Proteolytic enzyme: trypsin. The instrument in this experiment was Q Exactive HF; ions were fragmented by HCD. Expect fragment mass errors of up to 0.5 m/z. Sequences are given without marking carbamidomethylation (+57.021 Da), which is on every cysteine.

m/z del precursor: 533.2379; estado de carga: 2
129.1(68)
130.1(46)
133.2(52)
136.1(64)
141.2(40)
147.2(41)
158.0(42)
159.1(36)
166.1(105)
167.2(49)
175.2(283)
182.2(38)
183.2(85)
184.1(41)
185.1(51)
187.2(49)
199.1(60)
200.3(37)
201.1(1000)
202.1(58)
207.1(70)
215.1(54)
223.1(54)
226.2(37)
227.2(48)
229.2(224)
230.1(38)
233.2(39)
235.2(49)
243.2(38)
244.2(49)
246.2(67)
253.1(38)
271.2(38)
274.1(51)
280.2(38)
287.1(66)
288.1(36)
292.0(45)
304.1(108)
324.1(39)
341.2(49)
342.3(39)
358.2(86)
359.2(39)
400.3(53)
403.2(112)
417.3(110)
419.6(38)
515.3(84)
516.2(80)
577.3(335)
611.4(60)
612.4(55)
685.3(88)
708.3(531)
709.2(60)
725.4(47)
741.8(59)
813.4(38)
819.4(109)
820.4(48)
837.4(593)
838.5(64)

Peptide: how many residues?
The peptide has 8 residues.

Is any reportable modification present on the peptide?
No, nothing to report.

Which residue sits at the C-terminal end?
Arginine (R).

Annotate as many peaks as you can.
y1 +R (175.2) | y2 +E (304.1) | y3 +I (417.3) | y4 +C (577.3) | y5 +M (708.3) | y6 +E (837.4) | b2 +DL (229.2) | b3 +E (358.2) | y2-NH3 (287.1) | y3-NH3 (400.3) | y6-H2O (819.4) | a2 (201.1) | y5 isotope (709.2) | y6 isotope (838.5)

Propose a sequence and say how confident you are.
DLEMCIER
Match probability: 0.99